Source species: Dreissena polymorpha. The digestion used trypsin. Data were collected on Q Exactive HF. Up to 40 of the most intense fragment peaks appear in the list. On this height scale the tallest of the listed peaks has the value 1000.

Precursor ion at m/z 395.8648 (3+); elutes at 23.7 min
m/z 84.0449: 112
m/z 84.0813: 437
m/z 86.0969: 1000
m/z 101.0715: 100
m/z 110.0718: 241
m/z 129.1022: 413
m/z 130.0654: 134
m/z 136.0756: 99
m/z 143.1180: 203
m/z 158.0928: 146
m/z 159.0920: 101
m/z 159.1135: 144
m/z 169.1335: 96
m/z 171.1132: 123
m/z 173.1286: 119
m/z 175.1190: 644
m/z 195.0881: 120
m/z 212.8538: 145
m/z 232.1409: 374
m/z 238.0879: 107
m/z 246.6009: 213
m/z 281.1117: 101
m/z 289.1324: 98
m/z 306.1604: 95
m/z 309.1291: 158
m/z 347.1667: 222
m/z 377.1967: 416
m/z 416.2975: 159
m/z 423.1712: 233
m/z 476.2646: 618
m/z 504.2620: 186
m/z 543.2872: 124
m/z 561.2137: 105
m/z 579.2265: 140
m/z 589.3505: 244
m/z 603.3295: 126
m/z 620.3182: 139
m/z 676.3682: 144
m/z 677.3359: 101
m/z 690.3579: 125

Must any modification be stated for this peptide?
No, there is none to report.

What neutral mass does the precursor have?
Take the m/z, subtract 1.00728, multiply what remains by 3, and you get 1184.573 Da.

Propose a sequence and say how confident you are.
* HGNNSSLVAMR (very high, 99%)

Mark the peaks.
Imm-L/I 86.10, Imm-H 110.07, internal VA-CO 143.12, y1-NH3 158.09, internal VA 171.11, y1 175.12, b2 195.09, b5-H2O(2+) 246.60, y2-NH3 289.13, y2 306.16, b3 309.13, y3 377.20, b4 423.17, y4 476.26, b6-H2O 579.23, y5 589.35

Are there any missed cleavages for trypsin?
Missed sites: 0.

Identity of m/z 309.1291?
The ion b3 accounts for m/z 309.1291: the first 3 residues (HGN), charge 1+.

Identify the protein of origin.
Profilin (DPMN_138957, A0A9D4G4V5), residues 85 to 95.

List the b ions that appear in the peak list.
b2, b3 and b4.